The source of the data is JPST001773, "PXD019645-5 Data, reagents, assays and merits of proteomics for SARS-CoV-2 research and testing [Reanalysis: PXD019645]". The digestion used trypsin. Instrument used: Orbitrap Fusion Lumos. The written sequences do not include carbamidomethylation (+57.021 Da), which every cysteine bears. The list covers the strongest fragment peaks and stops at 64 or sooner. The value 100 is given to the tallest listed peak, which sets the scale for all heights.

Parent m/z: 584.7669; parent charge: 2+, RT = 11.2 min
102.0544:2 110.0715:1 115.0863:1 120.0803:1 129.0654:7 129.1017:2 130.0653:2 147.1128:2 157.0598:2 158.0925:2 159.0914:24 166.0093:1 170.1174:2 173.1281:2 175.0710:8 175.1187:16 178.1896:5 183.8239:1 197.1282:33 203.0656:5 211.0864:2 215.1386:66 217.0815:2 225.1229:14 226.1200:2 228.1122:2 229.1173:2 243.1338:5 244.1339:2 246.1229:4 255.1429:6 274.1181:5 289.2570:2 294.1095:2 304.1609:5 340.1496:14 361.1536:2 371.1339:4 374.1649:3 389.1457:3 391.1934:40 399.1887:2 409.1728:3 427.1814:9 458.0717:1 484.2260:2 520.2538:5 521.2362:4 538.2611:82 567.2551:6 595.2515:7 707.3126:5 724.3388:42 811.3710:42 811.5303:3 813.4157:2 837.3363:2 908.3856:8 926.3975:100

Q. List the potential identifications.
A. EIDSWFSER [high]

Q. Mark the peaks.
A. 175.12 -> y1, 304.16 -> y2, 391.19 -> y3, 538.26 -> y4, 724.34 -> y5, 811.37 -> y6, 926.40 -> y7, 243.13 -> b2, 158.09 -> y1-NH3, 374.16 -> y3-NH3, 520.25 -> y4-H2O, 521.24 -> y4-NH3, 707.31 -> y5-NH3, 908.39 -> y7-H2O, 225.12 -> b2-H2O, 340.15 -> b3-H2O, 427.18 -> b4-H2O, 102.05 -> a1, 215.14 -> a2, 175.07 -> internal DS-CO, 203.07 -> internal DS, 217.08 -> internal SE, 229.12 -> internal ID, 246.12 -> internal SW-CO, 274.12 -> internal SW, 371.13 -> internal DSW-H2O, 389.15 -> internal DSW, 120.08 -> Imm-F, 159.09 -> Imm-W

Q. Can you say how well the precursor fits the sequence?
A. The mass error is -0.3 ppm, as the calculated m/z is 584.7671.

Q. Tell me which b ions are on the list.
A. b2.